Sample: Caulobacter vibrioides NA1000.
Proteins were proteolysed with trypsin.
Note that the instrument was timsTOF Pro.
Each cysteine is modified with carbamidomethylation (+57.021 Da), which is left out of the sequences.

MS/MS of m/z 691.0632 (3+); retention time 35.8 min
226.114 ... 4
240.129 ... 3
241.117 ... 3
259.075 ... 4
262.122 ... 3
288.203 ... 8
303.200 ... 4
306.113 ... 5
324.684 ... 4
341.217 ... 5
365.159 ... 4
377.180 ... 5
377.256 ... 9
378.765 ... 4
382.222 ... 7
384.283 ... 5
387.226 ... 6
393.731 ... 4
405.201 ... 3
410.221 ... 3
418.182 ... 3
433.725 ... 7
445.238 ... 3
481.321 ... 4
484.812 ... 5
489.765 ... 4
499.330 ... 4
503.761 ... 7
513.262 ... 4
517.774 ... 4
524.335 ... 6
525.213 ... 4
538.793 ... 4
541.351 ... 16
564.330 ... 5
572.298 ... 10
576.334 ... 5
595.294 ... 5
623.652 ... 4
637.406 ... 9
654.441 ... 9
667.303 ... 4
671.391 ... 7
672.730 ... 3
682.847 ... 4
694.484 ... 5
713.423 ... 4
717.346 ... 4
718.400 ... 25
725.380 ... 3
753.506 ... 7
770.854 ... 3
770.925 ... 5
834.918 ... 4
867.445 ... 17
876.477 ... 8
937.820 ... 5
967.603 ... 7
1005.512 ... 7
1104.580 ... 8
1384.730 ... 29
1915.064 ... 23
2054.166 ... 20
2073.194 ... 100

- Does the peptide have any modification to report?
  Negative.

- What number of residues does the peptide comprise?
  20 residues.

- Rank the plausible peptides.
  RPGAPPAATGEVVDVLPLRR
ID confidence: 0.99

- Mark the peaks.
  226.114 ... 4 ?
240.129 ... 3 ?
241.117 ... 3 ?
259.075 ... 4 ?
262.122 ... 3 ?
288.203 ... 8 ?
303.200 ... 4 ?
306.113 ... 5 ?
324.684 ... 4 ?
341.217 ... 5 ?
365.159 ... 4 ?
377.180 ... 5 ?
377.256 ... 9 y6^2
378.765 ... 4 ?
382.222 ... 7 b4
384.283 ... 5 ?
387.226 ... 6 ?
393.731 ... 4 ?
405.201 ... 3 ?
410.221 ... 3 b9^2
418.182 ... 3 ?
433.725 ... 7 ?
445.238 ... 3 ?
481.321 ... 4 ?
484.812 ... 5 ?
489.765 ... 4 ?
499.330 ... 4 ?
503.761 ... 7 ?
513.262 ... 4 ?
517.774 ... 4 ?
524.335 ... 6 y4-NH3
525.213 ... 4 ?
538.793 ... 4 ?
541.351 ... 16 y4
564.330 ... 5 ?
572.298 ... 10 ?
576.334 ... 5 b6
595.294 ... 5 ?
623.652 ... 4 ?
637.406 ... 9 y5-NH3
654.441 ... 9 y5
667.303 ... 4 ?
671.391 ... 7 ?
672.730 ... 3 ?
682.847 ... 4 ?
694.484 ... 5 ?
713.423 ... 4 ?
717.346 ... 4 ?
718.400 ... 25 b8
725.380 ... 3 ?
753.506 ... 7 y6
770.854 ... 3 ?
770.925 ... 5 ?
834.918 ... 4 ?
867.445 ... 17 ?
876.477 ... 8 b10
937.820 ... 5 ?
967.603 ... 7 y8
1005.512 ... 7 b11
1104.580 ... 8 b12
1384.730 ... 29 ?
1915.064 ... 23 y19
2054.166 ... 20 ?
2073.194 ... 100 ?

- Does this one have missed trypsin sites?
  The number of missed sites is 1: after R19.

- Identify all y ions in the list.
  y4, y5, y6, y8 and y19.